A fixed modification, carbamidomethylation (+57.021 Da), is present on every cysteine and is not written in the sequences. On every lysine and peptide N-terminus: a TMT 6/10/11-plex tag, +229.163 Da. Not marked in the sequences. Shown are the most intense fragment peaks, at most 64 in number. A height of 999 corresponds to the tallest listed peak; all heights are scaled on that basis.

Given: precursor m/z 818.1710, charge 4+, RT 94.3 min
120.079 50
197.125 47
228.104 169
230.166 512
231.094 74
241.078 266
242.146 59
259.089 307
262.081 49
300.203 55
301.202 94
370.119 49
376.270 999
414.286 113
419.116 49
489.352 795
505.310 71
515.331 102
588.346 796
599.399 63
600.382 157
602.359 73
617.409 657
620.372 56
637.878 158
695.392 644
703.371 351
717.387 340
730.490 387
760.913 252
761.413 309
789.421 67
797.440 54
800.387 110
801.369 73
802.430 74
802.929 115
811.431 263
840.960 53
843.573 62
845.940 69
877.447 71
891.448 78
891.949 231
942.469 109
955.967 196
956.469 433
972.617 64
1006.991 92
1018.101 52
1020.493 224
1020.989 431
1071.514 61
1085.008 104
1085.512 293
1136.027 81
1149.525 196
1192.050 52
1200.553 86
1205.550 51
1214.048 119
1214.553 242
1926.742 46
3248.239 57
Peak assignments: 230.166 whole tag, 231.094 EE-CO internal, 241.078 EE-H2O internal, 242.146 LQ internal, 259.089 EE internal, 262.081 TC internal, 301.202 b1, 376.270 y1, 414.286 b2, 419.116 CEE internal, 489.352 y2, 515.331 b3, 588.346 b7^2, 599.399 y3-H2O, 600.382 y3-NH3, 602.359 b4, 617.409 y3, 637.878 b8^2, 695.392 b9^2, 717.387 b5, 730.490 y4, 760.913 b10^2, 761.413 b10^2 iso1, 802.430 b11-H2O^2, 802.929 b11-NH3^2, 811.431 b11^2, 843.573 y5, 891.448 b12^2, 955.967 b13^2, 956.469 b13^2 iso1, 972.617 y6, 1020.493 b14^2, 1020.989 b14^2 iso1, 1085.008 b15^2, 1149.525 b16^2, 1214.048 b17^2, 1214.553 b17^2 iso1
Sequence: AITSN[Deamidated]TKVDMTCEEEEELLQLK - high
Mods: deamidation on N5; Intensity explained: 79%; Backbone bonds with an ion: 20 of 21; Protein: Peptidyl-prolyl cis-trans isomerase FKBP8 (Fkbp8, O35465); Protein positions: 240-261; Stretches of unproven order: T6-K7

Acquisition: The biological material was derived from Mus musculus. Proteins were cut into peptides with trypsin. Fragmentation: HCD; instrument: Orbitrap Exploris 240.